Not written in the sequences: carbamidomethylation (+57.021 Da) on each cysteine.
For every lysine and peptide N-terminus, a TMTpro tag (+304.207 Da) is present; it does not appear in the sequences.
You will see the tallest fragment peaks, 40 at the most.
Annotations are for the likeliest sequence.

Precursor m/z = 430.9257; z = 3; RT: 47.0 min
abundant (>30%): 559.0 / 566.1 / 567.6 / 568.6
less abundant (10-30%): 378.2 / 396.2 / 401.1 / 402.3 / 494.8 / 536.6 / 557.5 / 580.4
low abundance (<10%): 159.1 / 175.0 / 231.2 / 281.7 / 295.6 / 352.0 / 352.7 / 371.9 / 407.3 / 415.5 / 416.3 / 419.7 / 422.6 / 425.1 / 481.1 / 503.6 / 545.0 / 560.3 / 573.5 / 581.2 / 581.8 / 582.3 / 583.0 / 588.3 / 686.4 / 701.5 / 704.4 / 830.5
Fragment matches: y1 +R (175.0); y4 +ERQ (588.3); y5 +L (701.5); y6 +E (830.5); b1(2+) +R (231.2); b2(2+) +E (295.6); b5(2+) +LER (494.8); b6(2+) +Q (559.0); b3-NH3 (686.4); p-H2O(3+) (425.1)
Peptide candidates:
#1 RELERQR (confidence 60%)
#2 RELWVQR (confidence 25%)
More than one peptide fits the precursor and some of the fragments.

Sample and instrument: The sample is from Mus musculus. Conditions of this sample: material: retina; mixed conditions: nine mouse strains at 4, 12 and 18 months, both sexes, plus pooled carrier channel. Cleaved with trypsin. How were the spectra acquired? On Orbitrap Eclipse, using CID. The fragment scans are low resolution (about ±0.5 m/z).